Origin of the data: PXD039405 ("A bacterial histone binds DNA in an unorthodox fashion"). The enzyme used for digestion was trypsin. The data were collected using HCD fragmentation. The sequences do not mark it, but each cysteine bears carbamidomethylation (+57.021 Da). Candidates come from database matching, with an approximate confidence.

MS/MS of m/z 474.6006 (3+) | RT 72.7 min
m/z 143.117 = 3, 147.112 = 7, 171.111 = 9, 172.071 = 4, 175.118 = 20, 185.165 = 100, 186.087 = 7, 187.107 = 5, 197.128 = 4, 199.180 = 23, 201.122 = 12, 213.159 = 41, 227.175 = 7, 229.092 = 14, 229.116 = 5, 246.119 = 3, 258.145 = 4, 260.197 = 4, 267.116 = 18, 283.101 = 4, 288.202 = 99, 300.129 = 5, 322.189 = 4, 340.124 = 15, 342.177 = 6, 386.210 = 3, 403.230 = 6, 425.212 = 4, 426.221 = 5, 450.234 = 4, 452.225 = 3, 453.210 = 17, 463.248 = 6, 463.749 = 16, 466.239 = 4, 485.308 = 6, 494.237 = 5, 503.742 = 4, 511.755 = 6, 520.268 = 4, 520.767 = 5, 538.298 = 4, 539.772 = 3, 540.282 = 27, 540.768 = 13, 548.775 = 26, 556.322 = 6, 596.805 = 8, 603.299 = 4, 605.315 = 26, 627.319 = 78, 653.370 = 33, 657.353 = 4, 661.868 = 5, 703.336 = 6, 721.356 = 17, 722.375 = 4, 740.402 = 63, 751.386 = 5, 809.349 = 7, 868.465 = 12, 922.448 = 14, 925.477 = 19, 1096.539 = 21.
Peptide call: VLLGNGQISHDLR
Reliability: 99%
Mods: none; Chemical formula: C61H104N20O19; Intensity explained: 77%; Bonds covered: 12 of 12; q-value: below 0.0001; Protein match: tRNA pseudouridine synthase B (truB, Q6MMS4); Neutral mass: 1420.780 Da
Peak identities:
y1 175.118
y2 288.202
y3 403.230
y4 540.282
y5 627.319
y6 740.402
y7 868.465
y8 925.477
y8^2 463.248
y9^2 520.268
y10 1096.539
y10^2 548.775
y11^2 605.315
y12^2 661.868
b2 213.159
y3-NH3 386.210
y7-NH3^2 426.221
y9-NH3^2 511.755
y10-H2O^2 539.772
y11-NH3^2 596.805
a2 185.165
internal LG-CO 143.117
internal LG 171.111
internal GN 172.071
internal GQ 186.087
internal LL-CO 199.180
internal IS 201.122
internal LL 227.175
internal GNG 229.092
internal DL 229.116
internal NGQ 300.129
internal SHD 340.124
internal LGNG 342.177
internal ISHD 453.210
internal QISH 466.239